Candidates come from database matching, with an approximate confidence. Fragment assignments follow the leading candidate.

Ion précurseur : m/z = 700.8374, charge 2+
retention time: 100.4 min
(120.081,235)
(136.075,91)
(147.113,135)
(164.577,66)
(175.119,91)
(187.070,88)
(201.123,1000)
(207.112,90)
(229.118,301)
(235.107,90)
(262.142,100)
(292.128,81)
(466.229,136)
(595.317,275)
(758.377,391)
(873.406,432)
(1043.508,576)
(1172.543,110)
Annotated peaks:
175.119  y1 +R
595.317  y5
758.377  y6 +Y
873.406  y7 +D
1043.508  y9 +GL
1172.543  y10 +E
229.118  b2 +DL
201.123  a2
187.070  internal EG
136.075  imm(Y)
Top hit: DLEGLDYGYLSR
Certainty: near certain
Mods: none; Molecular formula: C62H93N15O22; Monoisotopic mass: 1399.6620 Da; Backbone bonds with an ion: 6 of 11; Source protein: UDP-N-acetylglucosamine diphosphorylase (CHLRE_07g345300v5, A0A2K3DKW5)

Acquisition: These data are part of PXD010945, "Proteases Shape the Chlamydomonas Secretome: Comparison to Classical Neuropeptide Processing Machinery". The sample comes from Chlamydomonas reinhardtii. Conditions of this sample: material: soluble secretome of mating gametes; extract: SDS-PAGE gel slice, tryptic digest. Digestion enzyme: trypsin. The experiment used Orbitrap Fusion as its mass spectrometer.